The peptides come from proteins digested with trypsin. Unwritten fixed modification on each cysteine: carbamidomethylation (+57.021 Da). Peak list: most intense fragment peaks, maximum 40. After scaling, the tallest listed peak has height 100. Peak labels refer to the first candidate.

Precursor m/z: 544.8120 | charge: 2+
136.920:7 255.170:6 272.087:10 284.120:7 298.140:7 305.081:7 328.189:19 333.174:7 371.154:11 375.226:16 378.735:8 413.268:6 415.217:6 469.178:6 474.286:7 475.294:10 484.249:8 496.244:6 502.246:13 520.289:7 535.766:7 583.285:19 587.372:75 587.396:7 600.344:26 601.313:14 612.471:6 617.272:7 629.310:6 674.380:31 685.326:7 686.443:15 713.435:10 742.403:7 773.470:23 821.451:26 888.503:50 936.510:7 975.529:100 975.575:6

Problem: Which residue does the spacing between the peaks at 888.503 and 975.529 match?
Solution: The difference is 87.026, which corresponds to serine (S), residue mass 87.032.

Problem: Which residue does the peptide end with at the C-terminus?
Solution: Lysine (K)

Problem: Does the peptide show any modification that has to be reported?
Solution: The answer is no.

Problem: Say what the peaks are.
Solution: {"b(3)-H2O": 298.140, "y(3)": 375.226, "internal-DSVL": 415.217, "y(4)": 474.286, "b(5)": 502.246, "y(5)": 587.372, "y(6)": 686.443, "y(7)": 773.470, "y(8)": 888.503, "y(9)": 975.529}

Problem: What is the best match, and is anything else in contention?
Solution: ISDSVLVDIK 0.99

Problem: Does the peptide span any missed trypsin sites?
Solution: There are none.

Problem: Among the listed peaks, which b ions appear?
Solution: b5.

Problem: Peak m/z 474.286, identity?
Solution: The signal at m/z 474.286 corresponds to y(4), namely the last 4 residues (VDIK), charge 1+.

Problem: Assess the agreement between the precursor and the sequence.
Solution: m/z (calc) = 544.8135; error = -2.8 ppm.